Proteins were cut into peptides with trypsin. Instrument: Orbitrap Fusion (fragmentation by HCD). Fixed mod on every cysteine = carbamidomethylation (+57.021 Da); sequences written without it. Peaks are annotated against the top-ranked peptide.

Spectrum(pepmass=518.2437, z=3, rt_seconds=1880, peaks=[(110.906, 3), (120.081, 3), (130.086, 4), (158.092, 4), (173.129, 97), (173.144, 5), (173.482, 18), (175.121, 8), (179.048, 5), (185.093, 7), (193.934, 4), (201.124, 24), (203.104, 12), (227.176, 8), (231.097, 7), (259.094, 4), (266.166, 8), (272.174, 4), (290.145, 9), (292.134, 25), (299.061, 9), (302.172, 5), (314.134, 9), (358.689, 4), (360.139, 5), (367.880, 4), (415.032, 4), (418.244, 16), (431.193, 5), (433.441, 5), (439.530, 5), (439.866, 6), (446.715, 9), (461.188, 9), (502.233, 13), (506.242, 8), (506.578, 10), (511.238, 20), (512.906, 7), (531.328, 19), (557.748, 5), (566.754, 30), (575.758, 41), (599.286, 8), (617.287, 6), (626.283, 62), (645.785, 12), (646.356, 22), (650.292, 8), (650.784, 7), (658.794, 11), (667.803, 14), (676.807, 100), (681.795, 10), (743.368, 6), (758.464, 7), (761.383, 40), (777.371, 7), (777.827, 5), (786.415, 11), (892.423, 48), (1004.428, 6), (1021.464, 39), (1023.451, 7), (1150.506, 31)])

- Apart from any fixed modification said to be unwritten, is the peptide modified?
  No modifications to list.

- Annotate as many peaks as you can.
  676.807 is y11^2 | 173.129 is a2 | 626.283 is y10^2 | 892.423 is y7 | 575.758 is y9^2 | 761.383 is y6 | 1021.464 is y8 | 1150.506 is y9 | 566.754 is y9-18^2 | 201.124 is b2 | 646.356 is y5 | 511.238 is y8^2 | 531.328 is y4 | 418.244 is y3 | 667.803 is y11-18^2 | 502.233 is y8-18^2 | 203.104 is internal TT | 461.188 is internal TTEE | 290.145 is y2 | 446.715 is y7^2 | 266.166 is y4^2 | 175.121 is y1 | 231.097 is internal TE | 185.093 is internal TT-18 | 743.368 is y6-18 | 302.172 is b3 | 259.094 is internal EE | 158.092 is y1-17

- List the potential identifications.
    SLTTEEMDDLKDR	99%

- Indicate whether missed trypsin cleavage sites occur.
  Yes, 1: after K11.

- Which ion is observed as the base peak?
  The peak at m/z 676.807 is y11^2: the last 11 residues (TTEEMDDLKDR), charge 2+.

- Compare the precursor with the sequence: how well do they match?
  Theory gives m/z 518.2435; the error is then +0.4 ppm.

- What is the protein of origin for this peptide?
  Mismatch-binding protein cmb1 (SJAG_02557, B6K0K1), residues 93 to 105.